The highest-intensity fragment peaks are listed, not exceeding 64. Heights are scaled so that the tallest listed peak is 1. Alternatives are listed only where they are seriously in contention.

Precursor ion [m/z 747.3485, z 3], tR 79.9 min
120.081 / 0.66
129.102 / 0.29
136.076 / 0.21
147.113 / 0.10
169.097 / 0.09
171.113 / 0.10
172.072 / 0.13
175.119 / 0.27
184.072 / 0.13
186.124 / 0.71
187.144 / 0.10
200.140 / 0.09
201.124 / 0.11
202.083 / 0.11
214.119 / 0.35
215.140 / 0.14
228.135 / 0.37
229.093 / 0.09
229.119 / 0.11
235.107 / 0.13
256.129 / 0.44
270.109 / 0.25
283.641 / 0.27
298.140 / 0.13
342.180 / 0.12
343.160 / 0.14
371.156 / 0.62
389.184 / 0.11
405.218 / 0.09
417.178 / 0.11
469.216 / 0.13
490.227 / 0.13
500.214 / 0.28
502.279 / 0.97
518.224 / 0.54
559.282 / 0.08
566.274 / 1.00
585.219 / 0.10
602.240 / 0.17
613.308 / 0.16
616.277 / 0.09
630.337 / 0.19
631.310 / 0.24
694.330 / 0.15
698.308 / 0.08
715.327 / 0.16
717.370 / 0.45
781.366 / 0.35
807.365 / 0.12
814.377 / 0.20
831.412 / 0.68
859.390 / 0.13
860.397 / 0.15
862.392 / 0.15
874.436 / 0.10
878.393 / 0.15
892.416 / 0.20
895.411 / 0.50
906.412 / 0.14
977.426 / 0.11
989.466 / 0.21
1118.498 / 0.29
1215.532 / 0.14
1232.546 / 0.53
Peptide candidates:
  (+27.99)-GGLDFLKDDENINSQPFM(+15.99)R 85%
Modified residues: formylation on the N-terminus and oxidation on M18
Molecular formula: C96H146N26O34S
Mass error: +0.9 ppm
Bonds covered: 14 of 18
Identified fragments: 566.274 [y4] | 502.279 [y4-CH4SO] | 831.412 [y7-CH4SO] | 120.081 [immonium F] | 371.156 [b4] | 518.224 [b5] | 1232.546 [b11] | 895.411 [y7] | 717.370 [y6-CH4SO] | 256.129 [b3] | 228.135 [a3] | 781.366 [y6] | 1118.498 [b10] | 500.214 [b5-H2O] | 175.119 [y1] | 283.641 [y4++] | 631.310 [b6] | 989.466 [b9] | 630.337 [y5-CH4SO] | 694.330 [y5] | 878.393 [y7-NH3] | 343.160 [a4] | 1215.532 [b11-NH3] | 469.216 [y3] | 490.227 [a5] | 184.072 [int. NS-H2O] | 229.119 [int. LD] | 201.124 [int. LD-CO] | 202.083 [int. NS] | 874.436 [b8] | 171.113 [int. GL]

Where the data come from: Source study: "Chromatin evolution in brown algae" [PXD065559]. Sample details: organism: Undaria pinnatifida; medium: Provasoli enriched seawater; extract: acid-extracted histones, in-gel trypsin digest; method: Orbitrap Astral, data-dependent acquisition. Peptides were generated by digestion with trypsin. Peptides were fragmented with HCD.